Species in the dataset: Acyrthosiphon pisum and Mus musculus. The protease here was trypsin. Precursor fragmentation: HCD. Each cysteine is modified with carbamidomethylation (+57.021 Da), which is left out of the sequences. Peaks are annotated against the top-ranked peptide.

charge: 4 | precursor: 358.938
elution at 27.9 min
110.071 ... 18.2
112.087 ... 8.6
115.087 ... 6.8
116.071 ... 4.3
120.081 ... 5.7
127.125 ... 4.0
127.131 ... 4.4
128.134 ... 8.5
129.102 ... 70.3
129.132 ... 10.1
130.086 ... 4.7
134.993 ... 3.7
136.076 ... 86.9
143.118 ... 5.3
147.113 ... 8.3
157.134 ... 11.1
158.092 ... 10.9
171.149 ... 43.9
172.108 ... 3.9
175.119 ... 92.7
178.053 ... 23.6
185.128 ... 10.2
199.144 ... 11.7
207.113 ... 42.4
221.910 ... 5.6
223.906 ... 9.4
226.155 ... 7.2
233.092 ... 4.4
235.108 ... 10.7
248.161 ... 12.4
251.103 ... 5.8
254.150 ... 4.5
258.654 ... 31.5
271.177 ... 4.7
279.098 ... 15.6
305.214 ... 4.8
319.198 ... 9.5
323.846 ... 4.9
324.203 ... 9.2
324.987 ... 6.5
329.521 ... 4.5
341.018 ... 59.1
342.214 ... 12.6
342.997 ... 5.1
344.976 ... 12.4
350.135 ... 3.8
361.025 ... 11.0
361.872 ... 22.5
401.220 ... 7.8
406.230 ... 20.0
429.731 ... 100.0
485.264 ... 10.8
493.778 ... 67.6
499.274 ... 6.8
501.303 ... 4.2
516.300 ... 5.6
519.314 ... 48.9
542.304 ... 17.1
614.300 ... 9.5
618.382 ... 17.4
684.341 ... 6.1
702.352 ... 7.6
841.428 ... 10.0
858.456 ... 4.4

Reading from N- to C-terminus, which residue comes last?
Arginine, written R.

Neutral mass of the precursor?
Evaluating 4 × (m/z − 1.00728) gives 1431.723 Da.

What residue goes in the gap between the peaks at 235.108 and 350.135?
The gap is 115.027, which matches aspartate (D), residue mass 115.027.

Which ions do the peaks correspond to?
- immonium R-NH3, 112.087
- immonium Y, 136.076
- y1-NH3, 158.092
- y1, 175.119
- a2, 207.113
- internal PK, 226.155
- b2, 235.108
- internal YD-CO, 251.103
- y4^2+, 258.654
- internal YD, 279.098
- y9^3+, 329.521
- b3, 350.135
- y10^3+, 361.872
- y7^2+, 401.220
- y8^2+, 429.731
- y9-NH3^2+, 485.264
- y9^2+, 493.778
- y4-NH3, 499.274
- y4, 516.300
- y10^2+, 542.304
- y8-NH3, 841.428
- y8, 858.456

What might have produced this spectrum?
AYDPKGGLDNARR
ID confidence: 99%

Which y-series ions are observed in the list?
y1, y4, y7, y8, y9 and y10.

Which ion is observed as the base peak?
That's y8^2+ at m/z 429.731, in other words the last 8 residues (GGLDNARR), charge 2+.

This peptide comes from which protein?
Glutamine synthetase (Glul, P15105, Mus musculus), residues 287 to 299.